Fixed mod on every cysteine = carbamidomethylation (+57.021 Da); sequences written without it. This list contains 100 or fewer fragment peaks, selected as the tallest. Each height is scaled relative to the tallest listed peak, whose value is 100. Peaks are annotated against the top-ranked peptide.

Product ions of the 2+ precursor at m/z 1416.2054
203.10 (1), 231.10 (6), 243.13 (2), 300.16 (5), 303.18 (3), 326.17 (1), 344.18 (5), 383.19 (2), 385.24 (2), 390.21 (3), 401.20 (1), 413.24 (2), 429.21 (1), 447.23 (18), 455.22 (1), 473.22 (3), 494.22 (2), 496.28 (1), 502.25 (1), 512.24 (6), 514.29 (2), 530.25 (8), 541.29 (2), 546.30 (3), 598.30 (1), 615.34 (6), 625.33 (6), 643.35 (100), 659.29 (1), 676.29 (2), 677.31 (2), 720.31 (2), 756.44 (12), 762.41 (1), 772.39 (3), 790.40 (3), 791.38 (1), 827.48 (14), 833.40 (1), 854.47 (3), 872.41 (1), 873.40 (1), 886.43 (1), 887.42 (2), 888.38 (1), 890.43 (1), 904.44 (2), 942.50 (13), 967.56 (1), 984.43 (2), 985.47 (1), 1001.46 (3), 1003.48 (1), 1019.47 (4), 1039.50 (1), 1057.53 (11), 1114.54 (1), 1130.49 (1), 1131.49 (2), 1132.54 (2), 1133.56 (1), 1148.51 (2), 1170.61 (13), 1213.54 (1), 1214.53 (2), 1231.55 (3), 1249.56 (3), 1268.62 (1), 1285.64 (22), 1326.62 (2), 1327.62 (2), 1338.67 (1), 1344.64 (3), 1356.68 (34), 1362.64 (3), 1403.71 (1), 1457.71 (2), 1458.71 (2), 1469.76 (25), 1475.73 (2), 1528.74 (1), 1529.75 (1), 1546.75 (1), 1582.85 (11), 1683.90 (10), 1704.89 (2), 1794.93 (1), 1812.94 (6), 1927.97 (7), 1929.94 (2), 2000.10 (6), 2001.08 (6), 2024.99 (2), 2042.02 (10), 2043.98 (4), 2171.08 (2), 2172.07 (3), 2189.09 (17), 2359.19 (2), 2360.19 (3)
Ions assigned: 303.18 [y2] | 390.21 [y3] | 447.23 [y4] | 546.30 [y5] | 756.44 [y7] | 827.48 [y8] | 942.50 [y9] | 1057.53 [y10] | 1170.61 [y11] | 1285.64 [y12] | 1356.68 [y13] | 1469.76 [y14] | 1582.85 [y15] | 1683.90 [y16] | 1812.94 [y17] | 1927.97 [y18] | 2042.02 [y19] | 2359.19 [y22] | 231.10 [b2] | 344.18 [b3] | 473.22 [b4] | 530.25 [b5] | 790.40 [b7] | 904.44 [b8] | 1019.47 [b9] | 1148.51 [b10] | 1249.56 [b11] | 1362.64 [b12] | 1475.73 [b13] | 1546.75 [b14] | 1268.62 [y12-NH3] | 1338.67 [y13-H2O] | 1794.93 [y17-H2O] | 2024.99 [y19-NH3] | 326.17 [b3-H2O] | 455.22 [b4-H2O] | 512.24 [b5-H2O] | 625.33 [b6-H2O] | 772.39 [b7-H2O] | 886.43 [b8-H2O] | 887.42 [b8-NH3] | 1001.46 [b9-H2O] | 1131.49 [b10-NH3] | 1231.55 [b11-H2O] | 1344.64 [b12-H2O] | 1457.71 [b13-H2O] | 1458.71 [b13-NH3] | 1528.74 [b14-H2O] | 1529.75 [b14-NH3] | 203.10 [a2] | 502.25 [a5] | 762.41 [a7] | 243.13 [internal EL] | 300.16 [internal LEG] | 413.24 [internal LEGI] | 2360.19 [y22 M+1]
Match: TELEGIFNDETLLADLDDALPVGSQR (0.99)
Modifications: none
Precursor error: +3.2 ppm
Share of listed intensity explained: 61%
From protein: Formyltetrahydrofolate deformylase (purU, A0A6L9JV61)
Observed mass: 2830.396 Da
Stretches of unproven order: T1-E2, I6-F7, L20-P21, Q25-R26

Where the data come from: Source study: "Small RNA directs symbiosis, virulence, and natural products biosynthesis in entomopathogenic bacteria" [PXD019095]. Origin (species): Photorhabdus laumondii. Proteolysis was carried out with trypsin. The mass spectrometer used for acquisition was Q Exactive.